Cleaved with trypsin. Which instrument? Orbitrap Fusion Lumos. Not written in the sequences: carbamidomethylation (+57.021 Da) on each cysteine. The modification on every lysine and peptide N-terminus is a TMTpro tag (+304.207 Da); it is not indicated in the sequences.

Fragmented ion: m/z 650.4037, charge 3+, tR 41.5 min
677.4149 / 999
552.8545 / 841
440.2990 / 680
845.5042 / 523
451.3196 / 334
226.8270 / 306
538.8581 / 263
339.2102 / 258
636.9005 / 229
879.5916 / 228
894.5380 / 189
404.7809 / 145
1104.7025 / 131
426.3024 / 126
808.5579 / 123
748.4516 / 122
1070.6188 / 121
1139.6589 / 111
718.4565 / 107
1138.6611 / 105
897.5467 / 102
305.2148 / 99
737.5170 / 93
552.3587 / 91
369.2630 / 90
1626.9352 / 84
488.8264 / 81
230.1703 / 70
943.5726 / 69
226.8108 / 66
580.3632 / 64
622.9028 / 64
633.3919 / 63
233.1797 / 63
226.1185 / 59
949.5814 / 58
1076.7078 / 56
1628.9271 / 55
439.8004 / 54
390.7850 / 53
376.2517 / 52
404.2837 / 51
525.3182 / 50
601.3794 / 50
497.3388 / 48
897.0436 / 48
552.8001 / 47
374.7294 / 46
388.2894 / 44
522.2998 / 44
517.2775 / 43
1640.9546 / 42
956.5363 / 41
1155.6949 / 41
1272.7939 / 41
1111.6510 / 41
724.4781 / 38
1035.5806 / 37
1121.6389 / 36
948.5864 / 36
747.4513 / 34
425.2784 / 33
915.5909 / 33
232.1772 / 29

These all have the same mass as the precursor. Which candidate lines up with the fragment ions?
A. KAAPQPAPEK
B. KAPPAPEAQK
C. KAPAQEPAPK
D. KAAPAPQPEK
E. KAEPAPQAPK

A
b and y ion matches: 20 for A, 5 for B, 9 for C, 14 for D and 5 for E.

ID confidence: 99%
Identified fragments:
mz,ion
226.12,internal PQ
305.21,intact tag
339.21,y3²⁺
369.26,b1²⁺
374.73,y4²⁺
404.78,b2²⁺
440.30,b3²⁺
451.32,y1
488.83,b4²⁺
552.85,b5²⁺
580.36,y2
601.38,b6²⁺
636.90,b7²⁺
677.41,y3
737.52,b1
748.45,y4
808.56,b2
845.50,y5
879.59,b3
956.54,y6-NH3
1070.62,y7
1076.71,a5
1104.70,b5
1272.79,b7